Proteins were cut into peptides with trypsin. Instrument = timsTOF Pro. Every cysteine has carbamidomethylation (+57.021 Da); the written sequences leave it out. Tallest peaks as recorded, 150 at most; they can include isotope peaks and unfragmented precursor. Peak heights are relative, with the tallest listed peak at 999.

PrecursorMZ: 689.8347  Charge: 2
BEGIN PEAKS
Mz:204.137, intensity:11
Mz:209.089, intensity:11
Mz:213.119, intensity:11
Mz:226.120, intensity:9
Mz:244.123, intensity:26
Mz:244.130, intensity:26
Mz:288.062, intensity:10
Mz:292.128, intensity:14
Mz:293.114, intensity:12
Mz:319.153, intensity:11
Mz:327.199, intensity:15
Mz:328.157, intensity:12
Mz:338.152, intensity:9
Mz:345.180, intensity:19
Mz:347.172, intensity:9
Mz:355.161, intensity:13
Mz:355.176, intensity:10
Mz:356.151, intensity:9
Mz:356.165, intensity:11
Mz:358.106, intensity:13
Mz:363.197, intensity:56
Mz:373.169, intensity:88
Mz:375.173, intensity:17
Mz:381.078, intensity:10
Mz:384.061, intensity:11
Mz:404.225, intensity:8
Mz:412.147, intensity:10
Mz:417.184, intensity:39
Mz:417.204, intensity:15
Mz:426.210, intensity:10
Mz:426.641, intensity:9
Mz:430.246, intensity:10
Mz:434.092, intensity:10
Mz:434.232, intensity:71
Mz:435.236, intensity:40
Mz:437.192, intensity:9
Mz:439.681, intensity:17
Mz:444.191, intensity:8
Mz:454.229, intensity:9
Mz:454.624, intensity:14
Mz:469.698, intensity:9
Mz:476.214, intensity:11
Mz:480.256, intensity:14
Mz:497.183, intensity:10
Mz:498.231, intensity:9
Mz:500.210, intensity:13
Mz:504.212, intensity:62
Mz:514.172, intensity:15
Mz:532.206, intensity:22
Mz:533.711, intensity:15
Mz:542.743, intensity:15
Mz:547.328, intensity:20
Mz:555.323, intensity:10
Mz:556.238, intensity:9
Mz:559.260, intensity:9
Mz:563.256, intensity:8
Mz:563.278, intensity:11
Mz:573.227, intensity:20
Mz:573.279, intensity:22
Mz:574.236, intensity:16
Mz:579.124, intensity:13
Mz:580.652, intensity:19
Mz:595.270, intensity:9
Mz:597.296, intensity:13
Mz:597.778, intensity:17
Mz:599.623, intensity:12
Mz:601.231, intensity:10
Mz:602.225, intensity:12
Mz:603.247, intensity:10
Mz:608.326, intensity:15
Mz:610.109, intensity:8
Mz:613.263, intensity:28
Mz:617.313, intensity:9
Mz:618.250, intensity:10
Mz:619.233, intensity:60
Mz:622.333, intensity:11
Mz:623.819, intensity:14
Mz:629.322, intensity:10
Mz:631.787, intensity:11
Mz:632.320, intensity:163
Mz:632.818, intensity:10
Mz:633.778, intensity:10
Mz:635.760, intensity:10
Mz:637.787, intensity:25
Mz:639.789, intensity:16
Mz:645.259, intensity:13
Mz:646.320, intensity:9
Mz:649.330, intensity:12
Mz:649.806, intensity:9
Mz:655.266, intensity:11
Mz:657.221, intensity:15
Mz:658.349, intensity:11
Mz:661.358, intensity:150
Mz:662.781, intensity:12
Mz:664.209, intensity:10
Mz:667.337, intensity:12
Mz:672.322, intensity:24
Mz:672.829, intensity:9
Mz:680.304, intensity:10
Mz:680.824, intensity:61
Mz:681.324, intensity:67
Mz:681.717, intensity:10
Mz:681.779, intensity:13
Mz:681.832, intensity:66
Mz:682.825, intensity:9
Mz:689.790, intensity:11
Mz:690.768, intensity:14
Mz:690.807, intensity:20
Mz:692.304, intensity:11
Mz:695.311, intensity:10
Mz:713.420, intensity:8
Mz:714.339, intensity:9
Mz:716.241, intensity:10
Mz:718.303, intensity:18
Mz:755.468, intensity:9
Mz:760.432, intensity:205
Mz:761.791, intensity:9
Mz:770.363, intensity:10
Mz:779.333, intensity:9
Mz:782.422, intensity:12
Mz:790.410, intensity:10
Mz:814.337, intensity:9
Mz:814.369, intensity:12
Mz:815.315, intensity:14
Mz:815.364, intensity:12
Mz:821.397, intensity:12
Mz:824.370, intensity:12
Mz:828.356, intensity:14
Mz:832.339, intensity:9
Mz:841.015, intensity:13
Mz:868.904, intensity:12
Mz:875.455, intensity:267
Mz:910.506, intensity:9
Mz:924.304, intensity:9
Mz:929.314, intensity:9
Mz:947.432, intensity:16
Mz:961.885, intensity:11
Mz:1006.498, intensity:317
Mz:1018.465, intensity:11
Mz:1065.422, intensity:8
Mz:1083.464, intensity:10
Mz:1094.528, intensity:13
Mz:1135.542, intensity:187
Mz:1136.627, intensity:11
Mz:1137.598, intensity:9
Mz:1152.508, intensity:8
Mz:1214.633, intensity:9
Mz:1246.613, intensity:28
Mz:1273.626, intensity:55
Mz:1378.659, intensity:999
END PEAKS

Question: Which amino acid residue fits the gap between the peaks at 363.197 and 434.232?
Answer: The step is 71.035; alanine (A) has residue mass 71.037 and matches it.

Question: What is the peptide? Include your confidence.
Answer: DKEMDVNIASTR, 99%

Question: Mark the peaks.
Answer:
b2-H2O: 226.120
b2: 244.130
int VNI: 327.199
a3: 345.180
b3-H2O: 355.161
b3-NH3: 356.151
y3: 363.197
b3: 373.169
y4-NH3: 417.204
y4: 434.232
y4 13C: 435.236
a4: 476.214
b4: 504.212
y5: 547.328
y10-H2O++: 559.260
b5-H2O: 601.231
b5: 619.233
y11-NH3++: 623.819
y11++: 632.320
y11++ 13C: 632.818
y6: 661.358
precursor-H2O++: 680.824
precursor-NH3++: 681.324
precursor-NH3++ 13C: 681.832
b6: 718.303
y7: 760.432
b7-H2O: 814.337
b7-NH3: 815.315
b7: 832.339
y8: 875.455
y9: 1006.498
y10: 1135.542
y11-NH3: 1246.613
precursor: 1378.659

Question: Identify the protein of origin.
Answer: Inter-alpha-trypsin inhibitor heavy chain H3 isoform X1 (LOC106565161, A0A1S3L906, Salmo salar), residues 801 to 812.